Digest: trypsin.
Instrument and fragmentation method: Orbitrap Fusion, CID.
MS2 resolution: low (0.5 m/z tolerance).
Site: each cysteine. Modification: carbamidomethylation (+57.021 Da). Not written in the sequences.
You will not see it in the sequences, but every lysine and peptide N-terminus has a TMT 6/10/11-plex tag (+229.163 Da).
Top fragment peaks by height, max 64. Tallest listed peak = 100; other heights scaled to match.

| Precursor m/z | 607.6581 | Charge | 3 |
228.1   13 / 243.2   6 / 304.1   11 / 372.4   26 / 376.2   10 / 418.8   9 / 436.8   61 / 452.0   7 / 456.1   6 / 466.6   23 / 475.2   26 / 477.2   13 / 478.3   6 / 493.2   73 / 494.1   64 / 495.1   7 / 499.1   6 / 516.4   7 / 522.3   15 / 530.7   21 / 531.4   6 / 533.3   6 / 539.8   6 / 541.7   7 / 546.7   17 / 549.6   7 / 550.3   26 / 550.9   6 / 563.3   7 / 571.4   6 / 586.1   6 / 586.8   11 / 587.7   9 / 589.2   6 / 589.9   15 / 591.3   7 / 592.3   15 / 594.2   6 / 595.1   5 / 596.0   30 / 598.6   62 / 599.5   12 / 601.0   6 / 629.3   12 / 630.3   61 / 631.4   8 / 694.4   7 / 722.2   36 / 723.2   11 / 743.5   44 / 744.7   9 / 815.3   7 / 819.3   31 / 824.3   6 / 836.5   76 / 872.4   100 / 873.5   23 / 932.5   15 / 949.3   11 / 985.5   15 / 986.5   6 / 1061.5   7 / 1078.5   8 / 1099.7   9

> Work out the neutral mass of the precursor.
The m/z less the proton mass (1.00728), all multiplied by 3, is 1819.952 Da.

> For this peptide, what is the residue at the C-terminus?
R (arginine).

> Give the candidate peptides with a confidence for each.
AESLLELNIDW[Trp->Kynurenin]ER, very likely, 90%

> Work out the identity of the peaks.
- y2, 304.1
- b5 2+, 372.4
- y6 2+, 418.8
- b6 2+, 436.8
- y7 2+, 475.2
- y3-NH3, 477.2
- b7 2+, 493.2
- y3, 494.1
- y3 13C, 495.1
- y8-H2O 2+, 530.7
- y8 2+, 539.8
- b8 2+, 550.3
- y4-H2O, 591.3
- y9 2+, 596.0
- b4, 630.3
- b4 13C, 631.4
- y5, 722.2
- y5 13C, 723.2
- b5, 743.5
- b6, 872.4
- b6 13C, 873.5
- y7, 949.3
- b7, 985.5
- b7 13C, 986.5
- y8, 1078.5
- b8, 1099.7

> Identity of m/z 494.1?
At m/z 494.1: y3, corresponding to the last 3 residues (WER), charge 1+.

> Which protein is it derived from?
26S proteasome non-ATPase regulatory subunit 6 (PAPYR_412, A0ABQ8UVM7), residues 302 to 314.

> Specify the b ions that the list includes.
b4, b5, b6, b7 and b8.